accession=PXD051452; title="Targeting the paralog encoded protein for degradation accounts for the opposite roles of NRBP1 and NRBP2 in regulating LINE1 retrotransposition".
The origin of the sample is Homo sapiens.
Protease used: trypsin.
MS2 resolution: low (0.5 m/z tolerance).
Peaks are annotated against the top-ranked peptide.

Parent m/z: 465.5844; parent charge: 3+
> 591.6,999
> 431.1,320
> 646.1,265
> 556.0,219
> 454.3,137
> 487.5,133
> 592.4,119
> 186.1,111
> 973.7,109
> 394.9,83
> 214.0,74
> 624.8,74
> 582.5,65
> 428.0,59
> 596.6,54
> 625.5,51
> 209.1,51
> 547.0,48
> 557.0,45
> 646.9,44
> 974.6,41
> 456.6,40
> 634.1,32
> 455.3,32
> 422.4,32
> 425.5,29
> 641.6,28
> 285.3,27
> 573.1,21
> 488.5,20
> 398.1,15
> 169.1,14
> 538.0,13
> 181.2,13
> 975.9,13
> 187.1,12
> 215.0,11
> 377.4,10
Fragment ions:
y10^2 641.6
b8 973.7
b8^2 487.5
b7^2 or y7^2 431.1
Best candidate: LC[Carbamidomethyl]FLLGRLC[Carbamidomethyl]SR (confidence 95%)
PTMs: carbamidomethylation on C2 and carbamidomethylation on C9
Elemental formula: C60H103N19O15S2
Precursor mass error: -0.6 ppm
Bond coverage: 2 of 10
Organism: Homo sapiens
Precursor neutral mass: 1393.731 Da